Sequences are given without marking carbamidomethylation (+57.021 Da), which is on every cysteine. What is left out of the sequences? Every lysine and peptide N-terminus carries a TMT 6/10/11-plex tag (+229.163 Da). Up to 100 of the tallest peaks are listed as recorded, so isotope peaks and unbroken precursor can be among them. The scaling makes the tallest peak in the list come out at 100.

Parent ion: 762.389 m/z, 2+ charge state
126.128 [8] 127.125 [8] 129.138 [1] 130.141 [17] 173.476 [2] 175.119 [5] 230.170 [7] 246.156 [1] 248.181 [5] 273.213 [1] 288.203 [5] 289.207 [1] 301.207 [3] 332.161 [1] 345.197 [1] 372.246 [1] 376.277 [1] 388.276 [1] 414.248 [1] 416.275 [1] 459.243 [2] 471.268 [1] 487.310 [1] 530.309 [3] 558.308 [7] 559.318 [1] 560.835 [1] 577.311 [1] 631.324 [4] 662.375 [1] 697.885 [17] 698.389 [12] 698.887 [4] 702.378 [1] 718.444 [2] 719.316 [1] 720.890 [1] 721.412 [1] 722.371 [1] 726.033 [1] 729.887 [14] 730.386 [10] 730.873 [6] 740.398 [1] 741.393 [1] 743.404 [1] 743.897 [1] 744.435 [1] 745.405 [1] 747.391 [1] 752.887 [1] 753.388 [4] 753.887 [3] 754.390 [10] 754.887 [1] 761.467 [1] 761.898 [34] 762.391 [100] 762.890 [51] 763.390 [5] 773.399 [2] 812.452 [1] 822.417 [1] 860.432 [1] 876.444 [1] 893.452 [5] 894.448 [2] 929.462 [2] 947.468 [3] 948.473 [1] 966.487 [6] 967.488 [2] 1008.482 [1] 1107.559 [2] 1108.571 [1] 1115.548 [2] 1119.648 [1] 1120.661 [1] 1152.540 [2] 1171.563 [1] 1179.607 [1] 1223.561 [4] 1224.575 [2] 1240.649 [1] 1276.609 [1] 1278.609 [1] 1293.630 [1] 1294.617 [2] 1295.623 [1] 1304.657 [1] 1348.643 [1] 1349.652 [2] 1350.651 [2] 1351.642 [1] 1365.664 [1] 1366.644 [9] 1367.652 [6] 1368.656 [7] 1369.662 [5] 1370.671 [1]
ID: AAGSDAASSP[+15.9949]AFAR (confidence 0.45); other (confidence 0.55)
What each peak is:
reporter: 126.13
reporter: 127.13
reporter: 129.14
reporter: 130.14
y1: 175.12
tag ion: 230.17
y2: 246.16
a1: 273.21
b1: 301.21
int(P[+15.9949]AF): 332.16
b2: 372.25
y5: 577.31
b5: 631.32
a7: 745.41
parent-H2O++: 753.39
parent-H2O++ isotope: 753.89
parent++: 762.39
parent++ isotope: 762.89
parent++ 2nd isotope: 763.39
b7: 773.40
y8: 822.42
b8: 860.43
y9: 893.45
y9 isotope: 894.45
b9-H2O: 929.46
b9: 947.47
b9 isotope: 948.47
y10: 1008.48
y12: 1152.54
y13: 1223.56
y13 isotope: 1224.58
b12: 1278.61
b13: 1349.65
b13 isotope: 1350.65

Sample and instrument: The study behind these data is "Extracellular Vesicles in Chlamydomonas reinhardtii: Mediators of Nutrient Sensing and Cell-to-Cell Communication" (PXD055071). In terms of species, the sample is from Chlamydomonas reinhardtii. Recorded for this sample: material: extracellular vesicles from culture medium. The enzyme used for digestion was trypsin. Precursors were fragmented using HCD; instrument: Orbitrap Fusion.